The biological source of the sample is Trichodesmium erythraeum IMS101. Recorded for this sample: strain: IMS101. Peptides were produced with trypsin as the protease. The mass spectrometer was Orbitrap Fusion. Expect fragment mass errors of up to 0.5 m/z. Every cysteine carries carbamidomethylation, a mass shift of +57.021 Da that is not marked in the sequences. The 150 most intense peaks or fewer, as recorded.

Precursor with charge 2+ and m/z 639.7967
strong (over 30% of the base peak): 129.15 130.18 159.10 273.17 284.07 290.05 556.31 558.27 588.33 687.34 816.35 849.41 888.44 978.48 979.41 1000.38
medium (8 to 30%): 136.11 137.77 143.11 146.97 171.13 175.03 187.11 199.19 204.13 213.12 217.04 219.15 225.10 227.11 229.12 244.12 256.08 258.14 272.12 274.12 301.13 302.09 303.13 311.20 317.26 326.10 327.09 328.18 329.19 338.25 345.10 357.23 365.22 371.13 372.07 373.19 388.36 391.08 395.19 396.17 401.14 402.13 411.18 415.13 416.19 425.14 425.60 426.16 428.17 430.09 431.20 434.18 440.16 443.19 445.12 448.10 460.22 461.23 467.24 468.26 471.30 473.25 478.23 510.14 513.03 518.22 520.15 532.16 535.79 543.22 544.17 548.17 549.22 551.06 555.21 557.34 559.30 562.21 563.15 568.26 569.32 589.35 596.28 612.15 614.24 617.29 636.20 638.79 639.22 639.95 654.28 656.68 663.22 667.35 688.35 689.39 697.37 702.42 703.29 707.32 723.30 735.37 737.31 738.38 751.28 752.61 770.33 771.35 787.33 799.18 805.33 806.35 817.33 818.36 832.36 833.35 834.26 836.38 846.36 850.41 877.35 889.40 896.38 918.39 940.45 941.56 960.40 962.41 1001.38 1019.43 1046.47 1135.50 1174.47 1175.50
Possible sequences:
#1 NWENFQSTPR (99%)
Elemental formula: C56H79N17O18
Calculated monoisotopic mass: 1277.5789 Da
Precursor mass error: -0.0 ppm
Share of listed intensity explained: 25%
Protein match: Protein serine/threonine phosphatase (Tery_1950, Q113X1)
Position in protein: 613-622
Neutral mass: 1277.579 Da
Interpreted peaks:
- 175.03: y1+
- 272.12: y2+
- 373.19: y3+
- 460.22: y4+
- 588.33: y5+
- 735.37: y6+
- 849.41: y7+
- 978.48: y8+
- 301.13: b2+
- 430.09: b3+
- 544.17: b4+
- 443.19: y4-NH3+
- 284.07: b2-NH3+
- 888.44: b7-H2O+
- 273.17: a2+
- 402.13: a3+
- 159.10: imm W
- 589.35: y5+ M+1
- 850.41: y7+ M+1
- 889.40: b7-H2O+ M+1
- 979.41: y8+ M+1